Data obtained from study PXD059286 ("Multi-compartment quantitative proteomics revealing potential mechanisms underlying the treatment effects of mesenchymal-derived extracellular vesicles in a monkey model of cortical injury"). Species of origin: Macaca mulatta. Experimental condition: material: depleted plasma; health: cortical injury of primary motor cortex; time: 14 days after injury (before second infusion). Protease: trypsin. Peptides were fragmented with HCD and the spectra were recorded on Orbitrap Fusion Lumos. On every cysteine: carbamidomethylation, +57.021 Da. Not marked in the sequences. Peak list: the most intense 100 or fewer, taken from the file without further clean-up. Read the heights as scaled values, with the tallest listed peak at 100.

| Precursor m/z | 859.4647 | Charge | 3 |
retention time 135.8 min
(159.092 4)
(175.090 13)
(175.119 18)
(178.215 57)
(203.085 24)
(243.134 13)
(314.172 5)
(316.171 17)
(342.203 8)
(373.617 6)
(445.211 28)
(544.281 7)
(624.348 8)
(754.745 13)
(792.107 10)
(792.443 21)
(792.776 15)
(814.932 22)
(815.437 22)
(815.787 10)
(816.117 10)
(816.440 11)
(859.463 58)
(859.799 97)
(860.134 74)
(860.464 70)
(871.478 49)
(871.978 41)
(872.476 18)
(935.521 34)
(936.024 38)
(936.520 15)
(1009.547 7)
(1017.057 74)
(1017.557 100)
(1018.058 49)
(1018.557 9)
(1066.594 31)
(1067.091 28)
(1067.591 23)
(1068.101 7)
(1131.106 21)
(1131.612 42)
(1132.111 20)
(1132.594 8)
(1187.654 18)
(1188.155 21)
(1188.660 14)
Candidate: MALEVYKLSLEIEQLELQRDR
Probability: 0.90
Elemental formula: C113H190N30O36S
Monoisotopic mass: 2575.3680 Da
Matched intensity: 86%
Stretches of unproven order: S9-D20
Peak assignments: a(2) at 175.090; y(1) at 175.119; b(2) at 203.085; int. LE at 243.134; int. ALE at 314.172; b(3) at 316.171; int. LEV at 342.203; b(4) at 445.211; b(5) at 544.281; y(19)³⁺ at 792.107; y(19)³⁺ iso1 at 792.443; y(19)³⁺ iso2 at 792.776; y(13)²⁺ at 814.932; y(13)²⁺ iso1 at 815.437; y(20)³⁺ at 815.787; y(20)³⁺ iso1 at 816.117; precursor³⁺ at 859.463; precursor³⁺ iso1 at 859.799; precursor³⁺ iso2 at 860.134; precursor³⁺ iso3 at 860.464; y(14)²⁺ at 871.478; y(14)²⁺ iso1 at 871.978; y(14)²⁺ iso2 at 872.476; y(15)²⁺ at 935.521; y(15)²⁺ iso1 at 936.024; y(15)²⁺ iso2 at 936.520; y(16)²⁺ at 1017.057; b(9)-H2O at 1017.557; b(9)-H2O iso1 at 1018.557; y(17)²⁺ at 1066.594; y(17)²⁺ iso1 at 1067.091; y(17)²⁺ iso2 at 1067.591; y(17)²⁺ iso3 at 1068.101; y(18)²⁺ at 1131.106; b(10)-NH3 at 1131.612; y(19)²⁺ at 1187.654; y(19)²⁺ iso1 at 1188.155; y(19)²⁺ iso2 at 1188.660